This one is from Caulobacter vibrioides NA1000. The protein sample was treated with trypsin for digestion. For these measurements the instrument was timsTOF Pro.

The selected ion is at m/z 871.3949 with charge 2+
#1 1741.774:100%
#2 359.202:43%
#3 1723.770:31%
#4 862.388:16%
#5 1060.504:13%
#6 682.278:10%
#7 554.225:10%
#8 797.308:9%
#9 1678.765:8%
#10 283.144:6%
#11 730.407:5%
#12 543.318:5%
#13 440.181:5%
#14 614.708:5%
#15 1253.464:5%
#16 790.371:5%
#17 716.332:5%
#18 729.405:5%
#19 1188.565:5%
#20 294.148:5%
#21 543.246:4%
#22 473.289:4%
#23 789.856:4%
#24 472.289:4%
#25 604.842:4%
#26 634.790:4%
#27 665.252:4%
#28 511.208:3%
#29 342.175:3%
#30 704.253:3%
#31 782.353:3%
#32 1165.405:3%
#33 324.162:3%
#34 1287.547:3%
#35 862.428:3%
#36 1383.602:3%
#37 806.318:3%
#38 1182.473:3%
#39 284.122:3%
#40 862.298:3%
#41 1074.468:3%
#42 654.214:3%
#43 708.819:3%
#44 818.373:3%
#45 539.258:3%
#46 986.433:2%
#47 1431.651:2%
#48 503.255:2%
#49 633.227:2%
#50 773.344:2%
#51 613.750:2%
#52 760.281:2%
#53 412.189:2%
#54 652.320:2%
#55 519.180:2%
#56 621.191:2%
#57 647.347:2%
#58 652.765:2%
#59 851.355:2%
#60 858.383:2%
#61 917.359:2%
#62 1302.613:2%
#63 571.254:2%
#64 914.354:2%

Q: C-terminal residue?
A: R = arginine.

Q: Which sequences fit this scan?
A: YFENQDDTWAISPR 99%

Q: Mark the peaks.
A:
a2: 283.144
y3-NH3: 342.175
y3: 359.202
a3: 412.189
b3: 440.181
y4: 472.289
y5: 543.318
b4: 554.225
b5-NH3: 665.252
b5: 682.278
y12²⁺: 716.332
y6: 729.405
y13²⁺: 789.856
b6: 797.308
precursor-H2O²⁺: 862.388
y9: 1060.504
y10: 1188.565
b10-NH3: 1253.464
y11: 1302.613
b11: 1383.602
y12: 1431.651
precursor: 1741.774